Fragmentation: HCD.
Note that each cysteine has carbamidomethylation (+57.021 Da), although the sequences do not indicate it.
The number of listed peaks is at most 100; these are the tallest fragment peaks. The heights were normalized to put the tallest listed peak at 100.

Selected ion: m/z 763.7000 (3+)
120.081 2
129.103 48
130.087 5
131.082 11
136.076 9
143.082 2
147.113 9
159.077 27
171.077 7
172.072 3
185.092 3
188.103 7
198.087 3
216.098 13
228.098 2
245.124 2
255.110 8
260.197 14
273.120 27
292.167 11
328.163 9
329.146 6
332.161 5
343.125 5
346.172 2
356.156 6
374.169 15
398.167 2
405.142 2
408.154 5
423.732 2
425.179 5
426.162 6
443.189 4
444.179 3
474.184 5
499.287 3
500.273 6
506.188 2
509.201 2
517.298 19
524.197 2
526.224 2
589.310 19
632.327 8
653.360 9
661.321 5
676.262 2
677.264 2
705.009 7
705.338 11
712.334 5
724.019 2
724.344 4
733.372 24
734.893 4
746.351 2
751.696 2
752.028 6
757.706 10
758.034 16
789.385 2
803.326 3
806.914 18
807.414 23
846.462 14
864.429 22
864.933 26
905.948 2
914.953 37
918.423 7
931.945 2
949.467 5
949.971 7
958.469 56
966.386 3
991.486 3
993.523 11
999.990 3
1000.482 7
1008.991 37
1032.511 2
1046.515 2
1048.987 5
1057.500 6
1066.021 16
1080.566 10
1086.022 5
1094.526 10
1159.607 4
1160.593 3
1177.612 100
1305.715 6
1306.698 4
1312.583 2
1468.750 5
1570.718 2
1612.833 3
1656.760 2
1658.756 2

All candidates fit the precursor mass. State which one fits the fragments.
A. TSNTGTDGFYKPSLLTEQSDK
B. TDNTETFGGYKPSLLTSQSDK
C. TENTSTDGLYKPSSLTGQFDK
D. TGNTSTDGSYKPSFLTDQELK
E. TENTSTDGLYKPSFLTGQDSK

D = TGNTSTDGSYKPSFLTDQELK. In terms of matched b and y ions, the counts are 7 for A, 3 for B, 2 for C, 25 for D and 2 for E.

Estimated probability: 99%
Interpreted peaks:
y1: 147.113
y2: 260.197
y4: 517.298
y5: 632.327
y6: 733.372
y7: 846.462
y7^2: 423.732
y8: 993.523
y9: 1080.566
y10: 1177.612
y10^2: 589.310
y11: 1305.715
y11^2: 653.360
y12^2: 734.893
y14: 1612.833
y14^2: 806.914
y15^2: 864.429
y16^2: 914.953
y17^2: 958.469
y18^2: 1008.991
y19^2: 1066.021
y20^2: 1094.526
b2: 159.077
b3: 273.120
b4: 374.169
y1-H2O: 129.103
y1-NH3: 130.087
y4-H2O: 499.287
y4-NH3: 500.273
y10-H2O: 1159.607
y10-NH3: 1160.593
y16-H2O^2: 905.948
y17-H2O^2: 949.467
y18-H2O^2: 999.990
y18-NH3^2: 1000.482
y19-NH3^2: 1057.500
y20-NH3^2: 1086.022
b3-H2O: 255.110
b4-H2O: 356.156
b5-H2O: 443.189
b5-NH3: 444.179
b9-H2O: 803.326
b10-H2O: 966.386
a2: 131.082
a3: 245.124
a4: 346.172
p-H2O^3: 757.706
p-NH3^3: 758.034
GN internal: 172.072
PS internal: 185.092
NT-CO internal: 188.103
NT-H2O internal: 198.087
NT internal: 216.098
YK internal: 292.167
PSF internal: 332.161
TDQE internal: 474.184
PSFLTD internal: 661.321
imm F: 120.081
imm Y: 136.076
y14^2 M+1: 807.414
y15^2 M+1: 864.933
y17-H2O^2 M+1: 949.971